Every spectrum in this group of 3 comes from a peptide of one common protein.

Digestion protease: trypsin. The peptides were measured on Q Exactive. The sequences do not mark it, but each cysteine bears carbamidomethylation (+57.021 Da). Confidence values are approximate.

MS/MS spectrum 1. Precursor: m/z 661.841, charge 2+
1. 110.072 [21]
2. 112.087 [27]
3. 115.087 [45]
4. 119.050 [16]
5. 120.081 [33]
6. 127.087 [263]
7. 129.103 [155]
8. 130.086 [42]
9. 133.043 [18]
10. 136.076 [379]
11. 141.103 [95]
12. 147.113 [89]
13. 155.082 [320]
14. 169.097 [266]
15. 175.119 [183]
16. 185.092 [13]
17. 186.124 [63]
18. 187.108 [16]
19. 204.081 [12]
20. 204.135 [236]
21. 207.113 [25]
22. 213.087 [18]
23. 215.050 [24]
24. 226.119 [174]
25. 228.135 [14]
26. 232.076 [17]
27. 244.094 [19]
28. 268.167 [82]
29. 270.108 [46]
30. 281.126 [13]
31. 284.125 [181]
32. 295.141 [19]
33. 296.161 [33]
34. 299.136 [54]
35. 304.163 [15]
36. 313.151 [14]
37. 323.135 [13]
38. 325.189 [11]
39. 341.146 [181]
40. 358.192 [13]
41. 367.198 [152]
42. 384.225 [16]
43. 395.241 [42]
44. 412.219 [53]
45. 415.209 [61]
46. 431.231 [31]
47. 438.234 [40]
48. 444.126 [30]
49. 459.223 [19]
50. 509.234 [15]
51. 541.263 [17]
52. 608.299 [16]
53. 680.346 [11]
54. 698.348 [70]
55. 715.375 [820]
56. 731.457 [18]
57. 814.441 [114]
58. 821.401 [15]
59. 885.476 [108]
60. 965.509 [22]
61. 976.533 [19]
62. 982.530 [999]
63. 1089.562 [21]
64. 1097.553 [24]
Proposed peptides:
  GPADPAVPSNIER (very high, 99%)
Peak labels: immonium R-NH3 = 112.087, a2 = 127.087, int PA-CO = 141.103, b2 = 155.082, int PA = 169.097, y1 = 175.119, int PS = 185.092, int DP = 213.087, b3 = 226.119, int NI = 228.135, int PAV = 268.167, int PSN-H2O = 281.126, int PAD = 284.125, int PSN = 299.136, y2 = 304.163, a4 = 313.151, b4-H2O = 323.135, b4 = 341.146, y6++ = 358.192, int PSNI = 412.219, b6 = 509.234, int PSNIE = 541.263, b7 = 608.299, y6-NH3 = 698.348, y6 = 715.375, y7 = 814.441, y8 = 885.476, y9-NH3 = 965.509, y9 = 982.530, y10 = 1097.553

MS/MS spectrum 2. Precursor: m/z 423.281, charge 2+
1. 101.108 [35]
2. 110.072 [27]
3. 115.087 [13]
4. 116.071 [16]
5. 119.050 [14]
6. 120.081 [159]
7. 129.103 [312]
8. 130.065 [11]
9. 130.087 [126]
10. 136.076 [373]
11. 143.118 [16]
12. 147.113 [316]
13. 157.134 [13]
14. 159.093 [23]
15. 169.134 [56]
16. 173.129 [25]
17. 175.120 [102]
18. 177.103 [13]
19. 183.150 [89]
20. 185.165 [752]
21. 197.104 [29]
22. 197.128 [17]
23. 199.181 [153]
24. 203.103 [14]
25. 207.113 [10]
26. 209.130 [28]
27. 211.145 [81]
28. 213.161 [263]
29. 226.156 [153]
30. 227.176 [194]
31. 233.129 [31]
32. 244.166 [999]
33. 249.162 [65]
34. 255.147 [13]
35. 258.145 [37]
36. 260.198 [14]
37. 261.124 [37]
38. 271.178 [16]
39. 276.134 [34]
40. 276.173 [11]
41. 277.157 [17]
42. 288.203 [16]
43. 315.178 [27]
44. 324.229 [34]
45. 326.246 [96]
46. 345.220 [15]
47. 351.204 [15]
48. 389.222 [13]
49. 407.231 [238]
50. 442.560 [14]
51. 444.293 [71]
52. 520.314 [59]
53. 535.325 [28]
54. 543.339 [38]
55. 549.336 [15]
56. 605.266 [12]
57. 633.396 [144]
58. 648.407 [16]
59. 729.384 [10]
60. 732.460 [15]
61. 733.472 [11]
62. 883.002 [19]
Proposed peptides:
  LVILYPK (very high, 99%)
Peak labels: immonium K = 101.108, y1-H2O = 129.103, y1-NH3 = 130.087, immonium Y = 136.076, y1 = 147.113, a2 = 185.165, int IL-CO = 199.181, b2 = 213.161, y2-H2O = 226.156, int IL = 227.176, int YP-CO = 233.129, y2 = 244.166, int LY-CO = 249.162, int YP = 261.124, int LY = 277.157, b3 = 326.246, y3-H2O = 389.222, y3 = 407.231, y4 = 520.314, y5 = 633.396, y6 = 732.460

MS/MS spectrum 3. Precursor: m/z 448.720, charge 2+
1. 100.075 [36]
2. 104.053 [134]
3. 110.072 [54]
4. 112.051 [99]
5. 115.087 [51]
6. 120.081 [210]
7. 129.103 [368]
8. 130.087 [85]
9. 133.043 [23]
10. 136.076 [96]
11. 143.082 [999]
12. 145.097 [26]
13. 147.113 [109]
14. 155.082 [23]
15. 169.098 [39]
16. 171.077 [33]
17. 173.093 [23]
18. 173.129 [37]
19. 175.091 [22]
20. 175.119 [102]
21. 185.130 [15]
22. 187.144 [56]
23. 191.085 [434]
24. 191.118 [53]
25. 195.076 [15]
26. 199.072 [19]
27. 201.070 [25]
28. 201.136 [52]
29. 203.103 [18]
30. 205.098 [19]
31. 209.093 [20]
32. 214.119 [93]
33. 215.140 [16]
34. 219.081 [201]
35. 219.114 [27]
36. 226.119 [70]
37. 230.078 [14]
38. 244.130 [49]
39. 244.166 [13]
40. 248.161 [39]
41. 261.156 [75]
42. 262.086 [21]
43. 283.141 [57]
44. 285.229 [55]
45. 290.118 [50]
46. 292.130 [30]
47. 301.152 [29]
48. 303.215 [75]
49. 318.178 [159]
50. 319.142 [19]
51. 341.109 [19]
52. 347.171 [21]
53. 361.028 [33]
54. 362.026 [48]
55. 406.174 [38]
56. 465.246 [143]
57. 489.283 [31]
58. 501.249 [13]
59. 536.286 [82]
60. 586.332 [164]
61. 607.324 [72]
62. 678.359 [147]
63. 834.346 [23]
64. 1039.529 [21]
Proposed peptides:
  SMAAAFGNK (very high, 99%)
Peak labels: immonium M = 104.053, immonium F = 120.081, y1-H2O = 129.103, y1-NH3 = 130.087, y1 = 147.113, a2 = 191.085, b2-H2O = 201.070, int AAA = 214.119, b2 = 219.081, y2-NH3 = 244.130, y2 = 261.156, b3 = 290.118, y3-NH3 = 301.152, y3 = 318.178, int FGN = 319.142, int AAFG = 347.171, y4 = 465.246, y5 = 536.286, y6 = 607.324, y7 = 678.359

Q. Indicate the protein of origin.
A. Threonine synthase (HMPREF9195_00823, A0AA87TGW9, Treponema medium).

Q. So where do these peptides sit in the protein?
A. SMAAAFGNK (143-151), LVILYPK (156-162), GPADPAVPSNIER (301-313).

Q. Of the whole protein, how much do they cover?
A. 29 out of 439 residues (7%).